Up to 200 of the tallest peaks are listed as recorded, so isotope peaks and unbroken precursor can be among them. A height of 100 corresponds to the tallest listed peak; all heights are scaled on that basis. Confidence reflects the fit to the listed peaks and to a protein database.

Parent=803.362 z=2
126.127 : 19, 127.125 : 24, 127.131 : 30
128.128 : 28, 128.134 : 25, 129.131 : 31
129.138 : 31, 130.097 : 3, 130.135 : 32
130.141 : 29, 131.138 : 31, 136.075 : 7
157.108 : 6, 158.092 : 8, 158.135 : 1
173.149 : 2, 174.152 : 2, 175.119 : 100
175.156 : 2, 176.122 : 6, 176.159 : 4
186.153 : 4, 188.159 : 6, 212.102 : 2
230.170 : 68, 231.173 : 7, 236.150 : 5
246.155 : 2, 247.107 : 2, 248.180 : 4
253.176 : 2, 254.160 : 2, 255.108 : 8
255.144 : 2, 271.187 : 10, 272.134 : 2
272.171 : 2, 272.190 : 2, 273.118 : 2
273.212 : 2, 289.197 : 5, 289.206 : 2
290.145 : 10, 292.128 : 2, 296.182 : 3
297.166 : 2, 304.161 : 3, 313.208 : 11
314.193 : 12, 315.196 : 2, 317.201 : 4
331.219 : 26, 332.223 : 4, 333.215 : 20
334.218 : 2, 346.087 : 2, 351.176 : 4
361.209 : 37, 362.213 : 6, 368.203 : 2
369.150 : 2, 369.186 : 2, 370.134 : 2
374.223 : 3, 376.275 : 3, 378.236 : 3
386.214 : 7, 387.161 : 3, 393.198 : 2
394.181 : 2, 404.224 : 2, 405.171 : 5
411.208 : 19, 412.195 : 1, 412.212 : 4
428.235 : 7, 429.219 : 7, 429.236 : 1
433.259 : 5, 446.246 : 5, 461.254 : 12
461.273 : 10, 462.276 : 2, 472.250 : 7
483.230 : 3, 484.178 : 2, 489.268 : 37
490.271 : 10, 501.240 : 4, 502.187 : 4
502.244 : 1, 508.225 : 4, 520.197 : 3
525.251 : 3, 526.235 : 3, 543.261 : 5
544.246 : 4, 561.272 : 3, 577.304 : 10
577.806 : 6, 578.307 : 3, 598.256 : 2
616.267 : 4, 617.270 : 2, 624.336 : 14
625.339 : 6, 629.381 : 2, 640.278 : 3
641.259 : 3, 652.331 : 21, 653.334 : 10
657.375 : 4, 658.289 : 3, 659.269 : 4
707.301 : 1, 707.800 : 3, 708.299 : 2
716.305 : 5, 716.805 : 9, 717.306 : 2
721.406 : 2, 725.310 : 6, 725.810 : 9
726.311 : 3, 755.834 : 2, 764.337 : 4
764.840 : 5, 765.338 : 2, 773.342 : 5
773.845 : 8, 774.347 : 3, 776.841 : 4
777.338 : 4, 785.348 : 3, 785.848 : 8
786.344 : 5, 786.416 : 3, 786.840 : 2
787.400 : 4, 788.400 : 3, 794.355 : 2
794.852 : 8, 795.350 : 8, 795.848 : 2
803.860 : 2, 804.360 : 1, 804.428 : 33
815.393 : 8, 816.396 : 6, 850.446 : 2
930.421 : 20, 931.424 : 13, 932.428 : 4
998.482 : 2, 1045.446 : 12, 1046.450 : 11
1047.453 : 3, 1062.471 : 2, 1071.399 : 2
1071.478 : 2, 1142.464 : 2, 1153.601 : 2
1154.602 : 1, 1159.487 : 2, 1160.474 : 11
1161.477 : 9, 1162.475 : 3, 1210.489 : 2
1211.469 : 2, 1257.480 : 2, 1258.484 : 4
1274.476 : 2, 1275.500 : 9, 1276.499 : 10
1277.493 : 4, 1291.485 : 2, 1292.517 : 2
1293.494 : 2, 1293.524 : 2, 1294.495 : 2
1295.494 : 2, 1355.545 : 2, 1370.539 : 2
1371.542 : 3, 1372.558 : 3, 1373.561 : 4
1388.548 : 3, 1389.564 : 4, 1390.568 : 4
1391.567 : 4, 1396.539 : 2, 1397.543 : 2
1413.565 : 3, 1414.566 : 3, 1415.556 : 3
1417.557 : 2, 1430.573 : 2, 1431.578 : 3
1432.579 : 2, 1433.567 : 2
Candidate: [TMT6plex]-MQYYDDDDRR
Conf.: confident
PTMs: a TMT 6/10/11-plex tag on the N-terminus
Calculated mass: 1604.7092 Da
Intensity explained: 68%
Backbone bonds with an ion: 9 of 9
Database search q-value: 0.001
Source protein: GH09980p (pot, Q9VYS2)
Position in protein: 861-870
Organism: Drosophila melanogaster
Neutral mass: 1604.709 Da
Residues the ladder does not order: none
Assigned peaks:
- 126.127: tag reporter
- 127.125: tag reporter
- 127.131: tag reporter
- 128.128: tag reporter
- 128.134: tag reporter
- 129.131: tag reporter
- 129.138: tag reporter
- 130.135: tag reporter
- 130.141: tag reporter
- 131.138: tag reporter
- 136.075: imm Y
- 157.108: y1-H2O
- 158.092: y1-NH3
- 175.119: y1
- 176.122: y1 M+1
- 230.170: intact tag
- 231.173: intact tag M+1
- 272.134: int. DR
- 292.128: int. QY
- 313.208: y2-H2O
- 314.193: y2-NH3
- 315.196: y2-NH3 M+1
- 331.219: y2
- 332.223: y2 M+1
- 333.215: a1
- 334.218: a1 M+1
- 346.087: int. DDD
- 361.209: b1
- 362.213: b1 M+1
- 387.161: y6-H2O²⁺
- 428.235: y3-H2O
- 429.219: y3-NH3
- 429.236: y3-H2O M+1
- 446.246: y3
- 461.273: a2
- 462.276: a2 M+1
- 489.268: b2
- 490.271: b2 M+1
- 502.187: int. DDDR
- 543.261: y4-H2O
- 544.246: y4-NH3
- 561.272: y4
- 624.336: a3
- 625.339: a3 M+1
- 652.331: b3
- 653.334: b3 M+1
- 658.289: y5-H2O
- 659.269: y5-NH3
- 707.301: b9-H2O²⁺
- 716.305: b9²⁺
- 716.805: b9²⁺ M+1
- 717.306: b9²⁺ M+2
- 787.400: a4
- 788.400: a4 M+1
- 794.355: prec-H2O²⁺
- 794.852: prec-NH3²⁺
- 795.350: prec-NH3²⁺ M+1
- 795.848: prec-NH3²⁺ M+2
- 815.393: b4
- 816.396: b4 M+1
- 930.421: b5
- 931.424: b5 M+1
- 932.428: b5 M+2
- 1045.446: b6
- 1046.450: b6 M+1
- 1047.453: b6 M+2
- 1142.464: b7-H2O
- 1160.474: b7
- 1161.477: b7 M+1
- 1162.475: b7 M+2
- 1257.480: b8-H2O
- 1258.484: b8-NH3
- 1275.500: b8
- 1276.499: b8 M+1
- 1277.493: b8 M+2
- 1414.566: b9-NH3

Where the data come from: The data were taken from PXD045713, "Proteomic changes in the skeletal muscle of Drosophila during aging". The sample comes from Drosophila melanogaster. Recorded for this sample: run type: fraction series; strain: w1118; material: thorax (skeletal muscle), male; mixed conditions: age 1 week and 8 weeks; fraction: 5. Proteins were proteolysed with trypsin. Tandem mass spectra were obtained on Orbitrap Fusion by means of HCD fragmentation.